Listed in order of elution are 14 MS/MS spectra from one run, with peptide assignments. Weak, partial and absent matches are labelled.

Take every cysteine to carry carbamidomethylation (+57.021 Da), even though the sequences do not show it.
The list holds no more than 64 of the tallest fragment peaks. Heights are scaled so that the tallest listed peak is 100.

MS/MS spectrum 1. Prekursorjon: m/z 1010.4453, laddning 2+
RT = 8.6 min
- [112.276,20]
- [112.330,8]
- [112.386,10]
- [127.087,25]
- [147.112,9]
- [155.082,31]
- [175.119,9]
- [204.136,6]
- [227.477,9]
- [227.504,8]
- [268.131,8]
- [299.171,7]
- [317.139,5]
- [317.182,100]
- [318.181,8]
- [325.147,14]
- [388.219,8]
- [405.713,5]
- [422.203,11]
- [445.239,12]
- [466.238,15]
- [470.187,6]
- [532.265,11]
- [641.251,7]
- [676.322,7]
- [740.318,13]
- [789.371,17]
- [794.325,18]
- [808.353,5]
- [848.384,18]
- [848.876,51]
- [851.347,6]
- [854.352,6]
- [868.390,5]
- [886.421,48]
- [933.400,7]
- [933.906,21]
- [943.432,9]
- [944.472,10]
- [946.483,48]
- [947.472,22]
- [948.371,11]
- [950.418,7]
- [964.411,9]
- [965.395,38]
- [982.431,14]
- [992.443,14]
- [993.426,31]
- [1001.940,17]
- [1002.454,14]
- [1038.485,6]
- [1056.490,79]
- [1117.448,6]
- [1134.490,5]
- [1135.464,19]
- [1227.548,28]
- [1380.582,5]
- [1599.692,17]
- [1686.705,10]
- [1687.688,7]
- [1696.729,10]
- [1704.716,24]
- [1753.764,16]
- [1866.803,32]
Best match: GPP(ox)GPP(ox)GSNGNP(ox)GPP(ox)GSSGAP(ox)GK (prob. 75%)
Measured neutral mass: 2018.876 Da
Peaks accounted for: 317.182 -> y3, 1056.490 -> y12, 886.421 -> y10, 155.082 -> b2, 1227.548 -> y14, 127.087 -> a2, 848.384 -> y19(2+), 789.371 -> y9, 1001.940 -> p-NH3(2+), 325.147 -> b4, 445.239 -> y5, 422.203 -> b5, 532.265 -> y6, 1686.705 -> b20-NH3, 964.411 -> b11, 943.432 -> y11, 147.112 -> y1, 268.131 -> b3, 388.219 -> y4, 299.171 -> y3-H2O, 676.322 -> y8, 933.400 -> y21(2+), 1117.448 -> b13-NH3, 204.136 -> y2, 1038.485 -> y12-H2O, 868.390 -> y20-NH3(2+), 1134.490 -> b13

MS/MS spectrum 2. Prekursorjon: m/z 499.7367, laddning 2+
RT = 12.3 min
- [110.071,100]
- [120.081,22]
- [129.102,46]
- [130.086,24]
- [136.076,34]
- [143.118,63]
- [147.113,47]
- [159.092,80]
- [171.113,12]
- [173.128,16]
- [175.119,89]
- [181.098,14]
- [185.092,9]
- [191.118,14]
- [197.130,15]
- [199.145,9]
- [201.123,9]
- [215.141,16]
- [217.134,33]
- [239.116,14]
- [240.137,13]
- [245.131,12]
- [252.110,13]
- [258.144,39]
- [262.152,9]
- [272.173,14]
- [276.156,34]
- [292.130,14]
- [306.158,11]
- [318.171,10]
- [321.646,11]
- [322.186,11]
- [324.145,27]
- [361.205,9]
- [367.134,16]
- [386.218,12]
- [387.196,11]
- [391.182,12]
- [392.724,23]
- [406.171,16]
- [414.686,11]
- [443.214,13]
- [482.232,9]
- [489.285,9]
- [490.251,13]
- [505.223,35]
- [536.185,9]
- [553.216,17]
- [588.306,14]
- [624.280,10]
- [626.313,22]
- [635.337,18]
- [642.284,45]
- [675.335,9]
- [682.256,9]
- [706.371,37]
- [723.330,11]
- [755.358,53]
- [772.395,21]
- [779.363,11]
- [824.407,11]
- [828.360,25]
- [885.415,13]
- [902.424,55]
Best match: GIWHNN(deam)EK (prob. 95%)
Chemical formula: C44H63N13O14 | Measured neutral mass: 997.459 Da
Peaks accounted for: 110.071 -> immonium H, 159.092 -> immonium W, 143.118 -> a2, 147.113 -> y1, 129.102 -> y1-H2O, 642.284 -> y5, 258.144 -> y2-H2O, 505.223 -> y4, 276.156 -> y2, 828.360 -> y6, 130.086 -> y1-NH3, 553.216 -> int(WHNN(deam)), 367.134 -> int(HNN(deam)), 406.171 -> y6-NH3(2+), 171.113 -> b2, 391.182 -> y3, 414.686 -> y6(2+), 321.646 -> y5(2+)

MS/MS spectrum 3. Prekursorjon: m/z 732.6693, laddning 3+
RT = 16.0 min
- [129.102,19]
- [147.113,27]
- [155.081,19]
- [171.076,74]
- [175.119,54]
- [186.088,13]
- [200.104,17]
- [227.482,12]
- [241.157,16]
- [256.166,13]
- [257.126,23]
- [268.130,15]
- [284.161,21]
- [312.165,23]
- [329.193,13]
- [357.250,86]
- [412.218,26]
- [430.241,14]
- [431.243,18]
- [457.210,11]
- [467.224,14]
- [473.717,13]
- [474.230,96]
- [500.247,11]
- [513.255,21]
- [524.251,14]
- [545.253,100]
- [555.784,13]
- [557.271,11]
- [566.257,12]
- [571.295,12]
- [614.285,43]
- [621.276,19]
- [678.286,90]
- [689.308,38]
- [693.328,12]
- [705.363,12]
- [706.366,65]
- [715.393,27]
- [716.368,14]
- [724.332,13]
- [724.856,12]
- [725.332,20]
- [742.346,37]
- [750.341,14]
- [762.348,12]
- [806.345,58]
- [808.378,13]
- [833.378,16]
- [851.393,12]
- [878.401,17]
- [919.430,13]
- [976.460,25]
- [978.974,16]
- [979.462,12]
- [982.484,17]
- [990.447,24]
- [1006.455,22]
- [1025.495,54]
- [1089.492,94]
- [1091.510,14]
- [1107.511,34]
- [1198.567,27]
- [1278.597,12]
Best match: GAAGPP(ox)GPP(ox)GSAGTP(ox)GLQGM(ox)P(ox)GER (prob. 65%)
Measured neutral mass: 2194.986 Da
Peaks accounted for: 545.253 -> y10(2+), 474.230 -> y4, 1089.492 -> y10, 678.286 -> y6, 171.076 -> int(P(ox)G), 806.345 -> y7, 175.119 -> y1, 1025.495 -> y10-CH4SO, 614.285 -> y6-CH4SO, 742.346 -> y7-CH4SO, 1107.511 -> b14, 412.218 -> int(P(ox)GLQ), 976.460 -> y9, 990.447 -> y21-NH3(2+), 257.126 -> b4, 1006.455 -> b13, 513.255 -> y10-CH4SO(2+), 284.161 -> int(P(ox)GL), 621.276 -> y5, 155.081 -> int(GP), 878.401 -> b11, 200.104 -> b3, 268.130 -> int(GPP(ox)), 467.224 -> b6, 524.251 -> b7, 919.430 -> y8, 186.088 -> int(QG), 557.271 -> y5-CH4SO, 457.210 -> y4-NH3

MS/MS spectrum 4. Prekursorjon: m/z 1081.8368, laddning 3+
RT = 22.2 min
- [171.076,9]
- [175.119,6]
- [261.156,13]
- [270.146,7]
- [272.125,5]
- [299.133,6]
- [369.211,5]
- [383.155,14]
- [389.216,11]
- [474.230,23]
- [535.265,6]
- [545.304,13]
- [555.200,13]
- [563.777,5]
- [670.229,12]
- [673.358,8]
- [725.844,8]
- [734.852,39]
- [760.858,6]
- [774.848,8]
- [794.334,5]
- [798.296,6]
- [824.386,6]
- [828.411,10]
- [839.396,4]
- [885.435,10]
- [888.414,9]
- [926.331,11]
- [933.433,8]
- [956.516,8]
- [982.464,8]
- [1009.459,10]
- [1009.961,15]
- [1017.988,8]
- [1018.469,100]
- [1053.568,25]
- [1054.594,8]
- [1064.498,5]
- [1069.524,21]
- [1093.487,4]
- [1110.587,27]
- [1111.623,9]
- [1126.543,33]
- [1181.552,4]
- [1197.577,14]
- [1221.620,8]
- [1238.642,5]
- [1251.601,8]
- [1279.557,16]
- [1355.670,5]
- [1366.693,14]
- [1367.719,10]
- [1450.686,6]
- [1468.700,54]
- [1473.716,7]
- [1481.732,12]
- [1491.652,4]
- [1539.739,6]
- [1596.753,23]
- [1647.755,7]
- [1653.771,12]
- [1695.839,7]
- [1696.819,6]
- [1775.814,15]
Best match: GPSGP(ox)P(ox)GPDGNKGEP(ox)GVVGAP(ox)GTAGPSGPSGLP(ox)GER (prob. 10%); else GPSGPP(ox)GP(ox)DGNKGEP(ox)GVVGAP(ox)GTAGPSGPSGLP(ox)GER (prob. 10%); else GP(ox)SGPP(ox)GPDGNKGEP(ox)GVVGAP(ox)GTAGPSGPSGLP(ox)GER (prob. 10%)
Same sequence; the site is what is uncertain.
Measured neutral mass: 3242.489 Da
Peaks accounted for under the best match: 1468.700 -> y16, 734.852 -> y16(2+), 1126.543 -> y12, 1596.753 -> y18, 474.230 -> y4, 1069.524 -> y11, 1279.557 -> b14, 1775.814 -> b20, 383.155 -> int(P(ox)GPD), 1197.577 -> y13, 828.411 -> y8, 885.435 -> y9, 171.076 -> int(GP(ox)), 888.414 -> b20(2+), 774.848 -> b17(2+), 725.844 -> y16-H2O(2+), 1695.839 -> y19, 1647.755 -> b18, 270.146 -> int(P(ox)GV), 824.386 -> b18(2+), 175.119 -> y1, 299.133 -> b4, 1539.739 -> y17, 1450.686 -> y16-H2O, 535.265 -> y11(2+), 1355.670 -> y15, 794.334 -> b9, 563.777 -> y12(2+), 272.125 -> int(P(ox)GT), 369.211 -> int(P(ox)GVV), 1093.487 -> b12

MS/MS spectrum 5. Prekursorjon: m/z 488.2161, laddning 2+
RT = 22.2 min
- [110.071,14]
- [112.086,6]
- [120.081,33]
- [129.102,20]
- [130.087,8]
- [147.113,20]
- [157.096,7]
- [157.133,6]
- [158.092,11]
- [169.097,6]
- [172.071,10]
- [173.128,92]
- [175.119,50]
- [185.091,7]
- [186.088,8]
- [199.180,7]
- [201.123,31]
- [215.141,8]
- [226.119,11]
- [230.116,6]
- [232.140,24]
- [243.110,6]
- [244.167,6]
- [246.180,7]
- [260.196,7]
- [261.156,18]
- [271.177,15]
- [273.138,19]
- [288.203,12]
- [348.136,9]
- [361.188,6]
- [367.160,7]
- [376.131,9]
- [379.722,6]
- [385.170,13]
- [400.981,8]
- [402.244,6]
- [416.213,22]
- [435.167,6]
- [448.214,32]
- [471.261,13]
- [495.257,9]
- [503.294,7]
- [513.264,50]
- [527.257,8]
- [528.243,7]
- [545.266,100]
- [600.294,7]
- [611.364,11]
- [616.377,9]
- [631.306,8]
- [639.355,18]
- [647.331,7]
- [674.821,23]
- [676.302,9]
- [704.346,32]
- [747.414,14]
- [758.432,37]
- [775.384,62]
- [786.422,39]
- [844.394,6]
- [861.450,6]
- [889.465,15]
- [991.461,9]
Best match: MN(-nh3)FSPPGDK (prob. 70%)
Measured neutral mass: 974.418 Da
Peaks accounted for: 513.264 -> y5, 120.081 -> immonium F, 416.213 -> y4, 147.113 -> y1, 129.102 -> y1-H2O, 495.257 -> y5-H2O, 376.131 -> b3, 348.136 -> a3, 130.087 -> y1-NH3, 600.294 -> y6

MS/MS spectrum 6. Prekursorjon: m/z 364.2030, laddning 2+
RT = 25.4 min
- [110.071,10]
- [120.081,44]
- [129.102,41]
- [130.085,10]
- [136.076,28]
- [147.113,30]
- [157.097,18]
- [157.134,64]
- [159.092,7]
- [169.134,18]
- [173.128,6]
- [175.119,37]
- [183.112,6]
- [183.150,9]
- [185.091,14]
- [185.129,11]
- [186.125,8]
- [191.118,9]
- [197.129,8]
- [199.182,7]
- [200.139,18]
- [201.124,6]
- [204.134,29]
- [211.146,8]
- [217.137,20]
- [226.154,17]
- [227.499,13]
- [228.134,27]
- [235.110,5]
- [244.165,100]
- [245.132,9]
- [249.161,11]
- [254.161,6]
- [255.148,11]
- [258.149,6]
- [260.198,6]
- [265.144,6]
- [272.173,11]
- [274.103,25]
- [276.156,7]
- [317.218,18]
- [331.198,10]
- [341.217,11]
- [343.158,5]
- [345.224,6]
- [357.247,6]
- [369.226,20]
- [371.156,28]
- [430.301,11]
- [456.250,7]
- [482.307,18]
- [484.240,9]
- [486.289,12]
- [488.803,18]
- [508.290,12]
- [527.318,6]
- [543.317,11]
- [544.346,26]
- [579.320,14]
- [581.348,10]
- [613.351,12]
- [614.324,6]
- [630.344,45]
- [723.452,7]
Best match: PSGEIPK (prob. 99%)
Chemical formula: C32H54N8O11 | Measured neutral mass: 726.391 Da | Cleavage: one end was not made by the enzyme
Peaks accounted for: 244.165 -> y2, 630.344 -> y6, 129.102 -> y1-H2O, 147.113 -> y1, 371.156 -> b4, 274.103 -> int(SGE), 157.097 -> a2, 226.154 -> y2-H2O, 185.091 -> b2, 486.289 -> y4, 543.317 -> y5, 130.085 -> y1-NH3, 484.240 -> b5, 357.247 -> y3

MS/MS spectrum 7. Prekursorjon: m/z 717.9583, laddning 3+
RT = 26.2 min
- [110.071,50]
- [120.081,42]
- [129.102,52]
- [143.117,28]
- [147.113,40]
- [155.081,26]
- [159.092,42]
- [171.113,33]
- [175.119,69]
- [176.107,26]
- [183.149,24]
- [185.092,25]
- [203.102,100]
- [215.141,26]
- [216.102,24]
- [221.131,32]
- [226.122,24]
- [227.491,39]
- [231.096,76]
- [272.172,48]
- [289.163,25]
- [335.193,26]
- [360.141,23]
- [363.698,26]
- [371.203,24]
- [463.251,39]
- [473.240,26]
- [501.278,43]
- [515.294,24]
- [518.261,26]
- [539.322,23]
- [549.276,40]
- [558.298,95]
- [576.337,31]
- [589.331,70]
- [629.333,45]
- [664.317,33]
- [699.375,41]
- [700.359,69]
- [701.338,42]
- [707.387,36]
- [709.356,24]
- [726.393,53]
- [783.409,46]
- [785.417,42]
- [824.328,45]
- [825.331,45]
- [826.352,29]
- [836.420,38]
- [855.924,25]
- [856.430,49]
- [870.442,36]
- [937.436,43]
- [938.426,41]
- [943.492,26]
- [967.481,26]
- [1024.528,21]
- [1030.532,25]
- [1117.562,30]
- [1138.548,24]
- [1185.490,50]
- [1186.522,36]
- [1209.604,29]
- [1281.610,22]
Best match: WEDDDEDESSSASDVLSHK isolated at M+1 (prob. 90%)
Chemical formula: C87H127N23O41 | Measured neutral mass: 2150.853 Da (M+1 peak)
Peaks accounted for: 129.102 -> y1-H2O, 110.071 -> immonium H, 785.417 -> y7, 159.092 -> immonium W, 147.113 -> y1, 1117.562 -> y11, 943.492 -> y9, 1030.532 -> y10, 371.203 -> y3

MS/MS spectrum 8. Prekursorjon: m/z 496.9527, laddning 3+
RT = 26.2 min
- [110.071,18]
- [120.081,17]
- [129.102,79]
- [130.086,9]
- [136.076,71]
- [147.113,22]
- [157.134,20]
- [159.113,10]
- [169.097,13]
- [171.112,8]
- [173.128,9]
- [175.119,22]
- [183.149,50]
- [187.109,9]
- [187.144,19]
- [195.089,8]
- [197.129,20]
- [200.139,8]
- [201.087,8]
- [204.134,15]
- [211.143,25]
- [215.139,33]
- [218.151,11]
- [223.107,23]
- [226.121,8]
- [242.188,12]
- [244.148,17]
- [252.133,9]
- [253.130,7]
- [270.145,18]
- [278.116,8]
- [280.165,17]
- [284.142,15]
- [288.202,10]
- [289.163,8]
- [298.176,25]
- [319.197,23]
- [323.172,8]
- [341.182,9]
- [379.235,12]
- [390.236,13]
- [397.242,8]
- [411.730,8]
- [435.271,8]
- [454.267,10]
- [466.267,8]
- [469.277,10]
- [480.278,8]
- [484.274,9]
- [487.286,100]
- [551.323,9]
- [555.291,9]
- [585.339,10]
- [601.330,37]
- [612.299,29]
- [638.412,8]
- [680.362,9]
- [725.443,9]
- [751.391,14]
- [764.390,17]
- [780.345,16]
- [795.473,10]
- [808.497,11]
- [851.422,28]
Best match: LKPLSVSYNPATAK (prob. 99%)
Chemical formula: C68H113N17O20 | Measured neutral mass: 1487.836 Da | Cleavage: one end was not made by the enzyme
Peaks accounted for: 487.286 -> y5, 129.102 -> y1-H2O, 136.076 -> immonium Y, 601.330 -> y6, 851.422 -> y8, 298.176 -> int(PLS), 319.197 -> y3, 147.113 -> y1, 270.145 -> int(PAT), 244.148 -> y5(2+), 280.165 -> int(PLS-H2O), 764.390 -> y7, 390.236 -> y4, 242.188 -> b2, 218.151 -> y2, 469.277 -> y5-H2O, 725.443 -> b7, 484.274 -> int(PLSVS), 130.086 -> y1-NH3, 341.182 -> int(PATA), 252.133 -> int(PAT-H2O), 187.109 -> y4-NH3(2+), 397.242 -> int(PLSV), 200.139 -> y2-H2O, 638.412 -> b6

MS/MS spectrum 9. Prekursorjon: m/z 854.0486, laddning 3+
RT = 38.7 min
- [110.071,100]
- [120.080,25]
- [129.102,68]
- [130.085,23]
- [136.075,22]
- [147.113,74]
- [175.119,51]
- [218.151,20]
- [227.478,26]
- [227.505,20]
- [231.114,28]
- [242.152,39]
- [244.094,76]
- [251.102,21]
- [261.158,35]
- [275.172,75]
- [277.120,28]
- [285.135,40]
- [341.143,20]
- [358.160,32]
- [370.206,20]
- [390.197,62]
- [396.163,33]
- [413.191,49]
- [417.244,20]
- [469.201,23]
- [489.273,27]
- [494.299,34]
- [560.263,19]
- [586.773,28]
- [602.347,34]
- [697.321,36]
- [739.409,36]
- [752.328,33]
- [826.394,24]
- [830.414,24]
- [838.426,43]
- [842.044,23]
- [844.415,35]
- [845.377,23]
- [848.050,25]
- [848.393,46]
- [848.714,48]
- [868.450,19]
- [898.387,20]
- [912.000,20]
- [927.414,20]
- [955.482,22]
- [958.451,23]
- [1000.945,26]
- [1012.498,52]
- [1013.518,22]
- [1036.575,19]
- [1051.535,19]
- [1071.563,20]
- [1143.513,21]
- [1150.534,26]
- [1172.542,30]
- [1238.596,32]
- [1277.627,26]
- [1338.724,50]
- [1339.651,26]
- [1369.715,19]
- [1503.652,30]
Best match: QFHFHW(kyn)GITDDCGSEHLVDGAK (prob. 85%)
Chemical formula: C112H158N32O36S | Measured neutral mass: 2559.124 Da
Peaks accounted for: 110.071 -> immonium H, 244.094 -> int(DGA), 275.172 -> y3, 147.113 -> y1, 129.102 -> y1-H2O, 390.197 -> y4, 1012.498 -> y10, 413.191 -> b3, 285.135 -> int(FH), 697.321 -> b5, 739.409 -> y7, 602.347 -> y6, 396.163 -> b3-NH3, 752.328 -> y14(2+), 1172.542 -> y11, 1503.652 -> y14, 586.773 -> y11(2+), 489.273 -> y5, 1000.945 -> y18(2+), 848.050 -> p-H2O(3+), 120.080 -> immonium F, 130.085 -> y1-NH3, 955.482 -> y9, 370.206 -> y7(2+), 218.151 -> y2, 868.450 -> y8, 560.263 -> b4

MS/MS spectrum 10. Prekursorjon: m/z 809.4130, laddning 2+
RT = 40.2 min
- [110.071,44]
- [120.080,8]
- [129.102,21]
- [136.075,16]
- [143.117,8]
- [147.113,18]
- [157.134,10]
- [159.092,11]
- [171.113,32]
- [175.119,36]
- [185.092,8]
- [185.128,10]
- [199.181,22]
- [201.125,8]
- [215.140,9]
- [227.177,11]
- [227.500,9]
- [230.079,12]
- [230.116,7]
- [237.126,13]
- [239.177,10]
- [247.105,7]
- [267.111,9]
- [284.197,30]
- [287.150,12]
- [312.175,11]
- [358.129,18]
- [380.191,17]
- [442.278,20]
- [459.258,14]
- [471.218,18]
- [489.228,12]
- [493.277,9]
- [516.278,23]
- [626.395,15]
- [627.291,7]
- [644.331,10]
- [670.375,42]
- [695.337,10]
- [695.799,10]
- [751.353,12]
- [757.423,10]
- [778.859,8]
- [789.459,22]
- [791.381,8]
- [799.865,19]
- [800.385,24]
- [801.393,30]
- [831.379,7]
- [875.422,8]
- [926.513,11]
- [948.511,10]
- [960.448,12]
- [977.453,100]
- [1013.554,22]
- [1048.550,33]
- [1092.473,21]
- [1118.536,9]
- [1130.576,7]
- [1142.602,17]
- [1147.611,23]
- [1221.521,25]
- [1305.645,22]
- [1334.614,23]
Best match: N(deam)NQLVAGYLQGPNTK (prob. 70%); else NN(deam)QLVAGYLQGPNTK (prob. 30%)
Same sequence; the site is what is uncertain.
Measured neutral mass: 1616.811 Da
Peaks accounted for under the best match: 1048.550 -> y10, 516.278 -> y5, 1147.611 -> y11, 129.102 -> y1-H2O, 471.218 -> b4, 147.113 -> y1, 358.129 -> b3, 136.075 -> immonium Y, 459.258 -> y4, 230.079 -> b2, 644.331 -> y6, 757.423 -> y7, 1130.576 -> y11-NH3

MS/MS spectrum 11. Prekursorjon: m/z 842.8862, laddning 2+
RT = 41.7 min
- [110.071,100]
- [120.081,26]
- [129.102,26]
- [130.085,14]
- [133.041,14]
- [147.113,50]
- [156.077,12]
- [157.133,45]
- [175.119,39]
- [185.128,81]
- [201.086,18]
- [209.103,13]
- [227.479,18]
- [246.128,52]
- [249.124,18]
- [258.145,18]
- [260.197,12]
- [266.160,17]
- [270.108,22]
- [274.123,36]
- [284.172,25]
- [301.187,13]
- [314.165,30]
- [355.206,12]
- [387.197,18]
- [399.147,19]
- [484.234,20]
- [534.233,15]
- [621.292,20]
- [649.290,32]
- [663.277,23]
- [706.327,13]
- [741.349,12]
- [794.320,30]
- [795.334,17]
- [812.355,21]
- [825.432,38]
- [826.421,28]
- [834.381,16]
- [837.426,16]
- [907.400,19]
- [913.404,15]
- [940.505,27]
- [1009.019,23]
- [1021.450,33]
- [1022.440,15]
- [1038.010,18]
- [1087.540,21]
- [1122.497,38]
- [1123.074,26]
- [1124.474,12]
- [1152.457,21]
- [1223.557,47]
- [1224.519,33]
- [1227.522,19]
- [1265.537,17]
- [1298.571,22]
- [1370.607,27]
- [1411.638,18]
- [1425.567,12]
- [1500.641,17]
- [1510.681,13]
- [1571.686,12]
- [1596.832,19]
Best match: CLLANAEGDGELCIK with a sodium ion in place of a proton (+21.982 Da) (unlocalised) (prob. 90%)
Measured neutral mass: 1683.758 Da
Peaks accounted for: 246.128 -> a2, 147.113 -> y1, 274.123 -> b2, 129.102 -> y1-H2O, 1298.571 -> y12, 1152.457 -> b11, 812.355 -> b8-NH3, 1227.522 -> y11, 1411.638 -> y13, 1265.537 -> b12, 834.381 -> p-NH3(2+), 913.404 -> y8, 133.041 -> a1, 130.085 -> y1-NH3, 706.327 -> y13(2+), 1425.567 -> b13, 741.349 -> y6, 260.197 -> y2
Likely also present: IAEFTTNLMEEEEK [z=2] - 185.128 -> b2, 663.277 -> y5, 794.320 -> y6, 907.400 -> y7, 1021.450 -> y8, 1122.497 -> y9, 1370.607 -> y11

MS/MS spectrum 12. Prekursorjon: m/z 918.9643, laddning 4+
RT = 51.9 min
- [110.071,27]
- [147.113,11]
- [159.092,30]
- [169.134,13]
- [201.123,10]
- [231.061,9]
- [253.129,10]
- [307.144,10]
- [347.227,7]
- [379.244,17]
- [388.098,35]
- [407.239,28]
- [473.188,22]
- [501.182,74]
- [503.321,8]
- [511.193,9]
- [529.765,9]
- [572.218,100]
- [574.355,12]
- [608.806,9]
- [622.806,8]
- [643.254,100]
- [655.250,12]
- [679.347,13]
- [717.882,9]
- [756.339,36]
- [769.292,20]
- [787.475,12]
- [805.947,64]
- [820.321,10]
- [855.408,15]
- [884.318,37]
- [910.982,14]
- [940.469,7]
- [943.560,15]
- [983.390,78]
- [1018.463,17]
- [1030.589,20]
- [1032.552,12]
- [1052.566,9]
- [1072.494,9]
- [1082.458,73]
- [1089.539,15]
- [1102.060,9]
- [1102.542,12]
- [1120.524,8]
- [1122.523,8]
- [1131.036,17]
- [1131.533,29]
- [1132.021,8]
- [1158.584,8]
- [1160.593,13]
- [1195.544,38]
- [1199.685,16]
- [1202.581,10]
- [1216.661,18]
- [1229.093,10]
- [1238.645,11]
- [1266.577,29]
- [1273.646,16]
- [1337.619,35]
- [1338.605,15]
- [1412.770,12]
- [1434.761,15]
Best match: LGVHPLSCHGWILGEHGDSSVPVWSGVNVAGVSLK plus a sodium ion in place of a proton (+21.982 Da), site not determined (prob. 40%)
Measured neutral mass: 3671.828 Da
Peaks accounted for: 159.092 -> immonium W, 1131.533 -> b21(2+) M+1, 407.239 -> b4, 110.071 -> immonium H, 1030.589 -> y11, 1216.661 -> y12, 1131.036 -> b21(2+), 379.244 -> a4, 943.560 -> y10, 1089.539 -> y31(3+), 679.347 -> b12(2+), 574.355 -> y6, 787.475 -> y8, 1412.770 -> y14, 147.113 -> y1, 1229.093 -> b23(2+), 529.765 -> b10(2+), 1102.060 -> y22(2+), 1072.494 -> b20-H2O(2+), 622.806 -> b11(2+), 1158.584 -> y23(2+), 503.321 -> y5, 347.227 -> y3, 940.469 -> y19(2+)

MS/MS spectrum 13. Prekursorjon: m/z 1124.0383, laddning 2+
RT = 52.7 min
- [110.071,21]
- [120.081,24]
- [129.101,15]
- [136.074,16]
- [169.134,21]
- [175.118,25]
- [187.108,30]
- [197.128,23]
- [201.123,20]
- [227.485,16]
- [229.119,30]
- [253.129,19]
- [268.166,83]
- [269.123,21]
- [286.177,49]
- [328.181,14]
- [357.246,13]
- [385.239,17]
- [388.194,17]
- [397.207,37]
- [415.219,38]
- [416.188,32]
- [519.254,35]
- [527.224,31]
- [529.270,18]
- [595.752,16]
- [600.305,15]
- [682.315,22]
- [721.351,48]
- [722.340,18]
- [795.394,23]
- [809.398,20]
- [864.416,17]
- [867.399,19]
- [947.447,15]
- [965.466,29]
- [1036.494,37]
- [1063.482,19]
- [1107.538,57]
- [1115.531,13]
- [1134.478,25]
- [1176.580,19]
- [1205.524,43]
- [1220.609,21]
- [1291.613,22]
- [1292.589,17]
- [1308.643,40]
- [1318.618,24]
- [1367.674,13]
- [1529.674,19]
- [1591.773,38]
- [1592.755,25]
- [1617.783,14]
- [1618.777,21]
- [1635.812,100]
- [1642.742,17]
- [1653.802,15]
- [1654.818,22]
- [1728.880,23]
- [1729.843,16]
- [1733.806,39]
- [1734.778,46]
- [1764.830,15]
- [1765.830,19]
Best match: VSVVEPGNFIAATS(ph)LYGGTER (prob. 98%)
Chemical formula: C96H152N25O35P | Measured neutral mass: 2246.062 Da
Peaks accounted for: 1635.812 -> y16-H3PO4, 268.166 -> b3-H2O, 1107.538 -> y11-H3PO4, 286.177 -> b3, 1205.524 -> y11, 1733.806 -> y16, 415.219 -> int(SVVE), 1036.494 -> y10-H3PO4, 519.254 -> y5, 187.108 -> b2, 229.119 -> int(VE), 965.466 -> y9-H3PO4, 175.118 -> y1, 1134.478 -> y10, 1318.618 -> y12, 120.081 -> immonium F, 795.394 -> y7, 682.315 -> y6, 269.123 -> int(PGN), 1220.609 -> y12-H3PO4, 201.123 -> int(VE-CO), 867.399 -> y16(2+), 1765.830 -> y17-H3PO4 M+1, 385.239 -> b4, 864.416 -> y8-H3PO4, 136.074 -> immonium Y, 1764.830 -> y17-H3PO4, 1367.674 -> y13-H3PO4, 1115.531 -> p-NH3(2+)

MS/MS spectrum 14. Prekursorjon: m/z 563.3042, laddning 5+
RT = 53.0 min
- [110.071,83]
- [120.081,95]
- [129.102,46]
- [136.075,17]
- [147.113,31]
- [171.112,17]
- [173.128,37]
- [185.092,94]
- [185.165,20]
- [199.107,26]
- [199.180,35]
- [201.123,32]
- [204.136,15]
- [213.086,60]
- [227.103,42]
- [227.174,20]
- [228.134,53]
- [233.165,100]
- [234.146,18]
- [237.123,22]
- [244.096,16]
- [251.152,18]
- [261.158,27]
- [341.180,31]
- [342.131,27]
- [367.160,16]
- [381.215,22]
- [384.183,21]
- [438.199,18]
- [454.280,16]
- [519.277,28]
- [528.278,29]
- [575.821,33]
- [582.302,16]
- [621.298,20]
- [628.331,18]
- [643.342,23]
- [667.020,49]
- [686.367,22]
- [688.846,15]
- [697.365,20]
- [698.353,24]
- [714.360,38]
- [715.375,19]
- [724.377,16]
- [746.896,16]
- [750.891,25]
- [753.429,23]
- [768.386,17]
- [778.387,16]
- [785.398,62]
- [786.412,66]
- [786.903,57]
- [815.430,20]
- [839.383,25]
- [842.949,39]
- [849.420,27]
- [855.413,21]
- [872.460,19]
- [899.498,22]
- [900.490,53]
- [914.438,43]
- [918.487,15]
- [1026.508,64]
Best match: FLPERAVAAIN(deam)HVQDIHFEAVIGHK (prob. 45%); else FLPERAVAAINHVQDIHFEAVIGHK isolated at M+1 (prob. 45%)
The extra dalton could be deamidation or an isotope peak.
Measured neutral mass: 2811.485 Da
Peaks accounted for under the best match: 233.165 -> a2, 120.081 -> immonium F, 110.071 -> immonium H, 900.490 -> y8, 129.102 -> y1-H2O, 575.821 -> y10(2+), 147.113 -> y1, 519.277 -> y9(2+), 261.158 -> b2, 753.429 -> y7, 697.365 -> y12(2+), 815.430 -> y14(2+), 454.280 -> y4, 746.896 -> y13(2+), 582.302 -> y15(3+), 688.846 -> y12-NH3(2+)

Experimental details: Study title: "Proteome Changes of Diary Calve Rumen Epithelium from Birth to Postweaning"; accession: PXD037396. This sample is of Bos taurus origin. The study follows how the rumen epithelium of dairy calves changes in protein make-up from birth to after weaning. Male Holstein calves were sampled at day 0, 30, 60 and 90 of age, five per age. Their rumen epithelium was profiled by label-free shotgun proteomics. The digest was prepared with trypsin. These are HCD spectra acquired on Q Exactive HF.